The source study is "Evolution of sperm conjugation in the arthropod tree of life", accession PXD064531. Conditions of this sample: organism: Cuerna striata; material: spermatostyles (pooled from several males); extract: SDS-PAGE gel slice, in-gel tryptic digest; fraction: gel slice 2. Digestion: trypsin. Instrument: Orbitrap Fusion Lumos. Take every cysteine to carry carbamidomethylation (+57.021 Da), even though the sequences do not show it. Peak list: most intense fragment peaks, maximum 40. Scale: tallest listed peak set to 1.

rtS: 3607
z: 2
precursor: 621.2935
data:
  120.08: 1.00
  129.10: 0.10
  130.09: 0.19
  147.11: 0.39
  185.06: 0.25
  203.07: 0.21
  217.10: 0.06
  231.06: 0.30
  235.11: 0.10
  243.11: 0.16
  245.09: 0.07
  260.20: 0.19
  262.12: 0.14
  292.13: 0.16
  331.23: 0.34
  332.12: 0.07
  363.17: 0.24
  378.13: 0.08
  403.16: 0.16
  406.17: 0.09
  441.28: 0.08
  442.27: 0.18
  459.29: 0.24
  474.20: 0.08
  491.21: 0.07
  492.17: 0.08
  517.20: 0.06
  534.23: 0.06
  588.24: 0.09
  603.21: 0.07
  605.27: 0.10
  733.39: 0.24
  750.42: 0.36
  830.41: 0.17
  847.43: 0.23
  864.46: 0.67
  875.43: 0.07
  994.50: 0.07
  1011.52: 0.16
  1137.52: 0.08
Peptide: DDFNQYQAIK
Chance of being right: 99%
Alternatives: none close
Modified residues: none | Molecular formula: C55H80N14O19 | Calculated mass: 1240.5724 Da | Matched intensity: 81% | Bond coverage: 7 of 9 | From protein: Uncharacterized protein (g.33576, A0A1B6GL70) | Neutral mass: 1240.572 Da | Order not shown by the fragments: Q5-Y6
What each peak is:
mz,ion
147.11,y1
260.20,y2
331.23,y3
459.29,y4
750.42,y6
864.46,y7
1011.52,y8
231.06,b2
378.13,b3
492.17,b4
129.10,y1-H2O
130.09,y1-NH3
441.28,y4-H2O
442.27,y4-NH3
733.39,y6-NH3
847.43,y7-NH3
994.50,y8-NH3
603.21,b5-NH3
203.07,a2
243.11,internal NQ
262.12,internal FN
292.13,internal QY
363.17,internal YQA
406.17,internal NQY
534.23,internal NQYQ
120.08,immonium F